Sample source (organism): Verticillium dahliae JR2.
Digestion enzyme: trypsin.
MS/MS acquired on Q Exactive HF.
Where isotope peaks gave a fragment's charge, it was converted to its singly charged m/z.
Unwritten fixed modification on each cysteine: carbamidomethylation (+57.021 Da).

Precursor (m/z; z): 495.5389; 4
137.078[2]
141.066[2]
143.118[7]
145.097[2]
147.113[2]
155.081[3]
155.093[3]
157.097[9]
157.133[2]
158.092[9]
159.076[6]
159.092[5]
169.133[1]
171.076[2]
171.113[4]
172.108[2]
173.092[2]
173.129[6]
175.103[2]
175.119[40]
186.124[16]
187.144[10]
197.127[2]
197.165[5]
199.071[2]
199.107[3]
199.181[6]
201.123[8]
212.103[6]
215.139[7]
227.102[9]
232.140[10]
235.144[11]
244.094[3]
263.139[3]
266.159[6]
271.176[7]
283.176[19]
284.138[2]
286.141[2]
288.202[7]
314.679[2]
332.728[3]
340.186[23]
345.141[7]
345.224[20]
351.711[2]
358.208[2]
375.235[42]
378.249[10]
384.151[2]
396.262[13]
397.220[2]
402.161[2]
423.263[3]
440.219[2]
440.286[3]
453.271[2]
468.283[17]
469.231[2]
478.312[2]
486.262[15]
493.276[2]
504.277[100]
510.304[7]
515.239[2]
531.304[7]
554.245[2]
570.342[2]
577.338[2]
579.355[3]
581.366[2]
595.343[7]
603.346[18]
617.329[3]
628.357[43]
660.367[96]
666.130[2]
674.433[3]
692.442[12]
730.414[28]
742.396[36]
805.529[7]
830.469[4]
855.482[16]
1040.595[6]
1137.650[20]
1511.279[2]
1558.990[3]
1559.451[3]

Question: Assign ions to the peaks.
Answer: 175.119 [y1 +R]; 288.202 [y2 +L]; 375.235 [y3 +S]; 504.277 [y4 +E]; 603.346 [y5 +V]; 660.367 [y6 +G]; 830.469 [y8 +GL]; 266.159 [b2 +HK]; 478.312 [b4 +IV]; 579.355 [b5 +T]; 692.442 [b6 +I]; 805.529 [b7 +I]; 158.092 [y1-NH3]; 271.176 [y2-NH3]; 358.208 [y3-NH3]; 486.262 [y4-H2O]; 674.433 [b6-H2O]; 423.263 [b8-NH3(2+)]; 141.066 [int. GT-H2O]; 143.118 [int. IG-CO]; 145.097 [int. TA-CO]; 155.081 [int. TA-H2O]; 157.097 [int. GV]; 159.076 [int. GT]; 171.113 [int. IG]; 173.092 [int. TA]; 173.129 [int. VT-CO]; 187.144 [int. TI-CO]; 197.127 [int. TI-H2O]; 201.123 [int. VT]; 215.139 [int. TI]; 244.094 [int. ADG]; 286.141 [int. DGL]; 345.141 [int. GTAD]

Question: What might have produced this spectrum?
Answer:
- HKIVTIIGTADGLGVESLR (99%)

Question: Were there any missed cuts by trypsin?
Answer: 1 found, after K2.

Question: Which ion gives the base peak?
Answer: mz=504.277; ion=y4; description=the last 4 residues (ESLR), charge 1+